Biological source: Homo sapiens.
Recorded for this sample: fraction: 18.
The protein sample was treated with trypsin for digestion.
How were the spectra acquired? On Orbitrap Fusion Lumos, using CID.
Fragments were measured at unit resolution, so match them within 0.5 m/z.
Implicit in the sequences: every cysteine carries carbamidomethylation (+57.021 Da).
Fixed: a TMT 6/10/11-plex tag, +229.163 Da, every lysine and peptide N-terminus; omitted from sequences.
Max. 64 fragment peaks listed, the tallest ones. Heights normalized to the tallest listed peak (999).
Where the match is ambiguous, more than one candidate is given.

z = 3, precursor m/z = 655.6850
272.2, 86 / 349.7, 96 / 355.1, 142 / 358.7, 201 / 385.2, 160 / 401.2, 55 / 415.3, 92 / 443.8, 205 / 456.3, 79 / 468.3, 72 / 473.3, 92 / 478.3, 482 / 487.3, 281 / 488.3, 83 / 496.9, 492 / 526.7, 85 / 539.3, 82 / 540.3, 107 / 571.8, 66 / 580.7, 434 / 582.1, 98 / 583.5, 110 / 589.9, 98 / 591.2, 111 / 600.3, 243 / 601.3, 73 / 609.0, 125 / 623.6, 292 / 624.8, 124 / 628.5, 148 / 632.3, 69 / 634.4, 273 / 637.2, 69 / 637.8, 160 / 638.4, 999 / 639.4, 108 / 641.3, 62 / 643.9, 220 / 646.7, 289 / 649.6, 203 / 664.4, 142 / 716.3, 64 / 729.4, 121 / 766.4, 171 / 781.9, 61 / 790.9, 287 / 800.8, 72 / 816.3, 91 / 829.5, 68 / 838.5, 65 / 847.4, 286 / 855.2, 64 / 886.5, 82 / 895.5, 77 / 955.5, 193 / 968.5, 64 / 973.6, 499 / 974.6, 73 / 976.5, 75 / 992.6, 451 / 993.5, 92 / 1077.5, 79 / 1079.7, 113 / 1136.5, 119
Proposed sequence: THTM[Oxidation]LGSPEQPGVIPR (firm, 99%)
PTMs: oxidation on M4 | Formula: C82[13C]4H142N23[15N]O26S | Monoisotopic mass: 1964.0352 Da | Mass error: -1.1 ppm | Share of listed intensity explained: 54% | Bond coverage: 10 of 15 | Organism: Homo sapiens | Observed mass: 1964.033 Da | Residues the ladder does not order: T1-H2, T3-M4, P11-V13, P15-R16
Assignments:
272.2, 86 y2+ / 349.7, 96 ? / 355.1, 142 ? / 358.7, 201 b4++ / 385.2, 160 y3+ / 401.2, 55 ? / 415.3, 92 b5++ / 443.8, 205 b6++ / 456.3, 79 ? / 468.3, 72 b2+ / 473.3, 92 ? / 478.3, 482 ? / 487.3, 281 b7++ / 488.3, 83 ? / 496.9, 492 y9++ / 526.7, 85 ? / 539.3, 82 ? / 540.3, 107 y10++ / 571.8, 66 ? / 580.7, 434 ? / 582.1, 98 ? / 583.5, 110 ? / 589.9, 98 ? / 591.2, 111 ? / 600.3, 243 b9++ / 601.3, 73 ? / 609.0, 125 ? / 623.6, 292 ? / 624.8, 124 ? / 628.5, 148 ? / 632.3, 69 ? / 634.4, 273 ? / 637.2, 69 ? / 637.8, 160 ? / 638.4, 999 y6+ / 639.4, 108 y6+ iso1 / 641.3, 62 ? / 643.9, 220 ? / 646.7, 289 ? / 649.6, 203 ? / 664.4, 142 b10++ / 716.3, 64 b4+ / 729.4, 121 ? / 766.4, 171 y7+ / 781.9, 61 b13-H2O++ / 790.9, 287 b13++ / 800.8, 72 ? / 816.3, 91 ? / 829.5, 68 b5+ / 838.5, 65 b14-H2O++ / 847.4, 286 b14++ / 855.2, 64 ? / 886.5, 82 b6+ / 895.5, 77 y8+ / 955.5, 193 b7-H2O+ / 968.5, 64 ? / 973.6, 499 b7+ / 974.6, 73 ? / 976.5, 75 ? / 992.6, 451 y9+ / 993.5, 92 y9+ iso1 / 1077.5, 79 ? / 1079.7, 113 y10+ / 1136.5, 119 y11+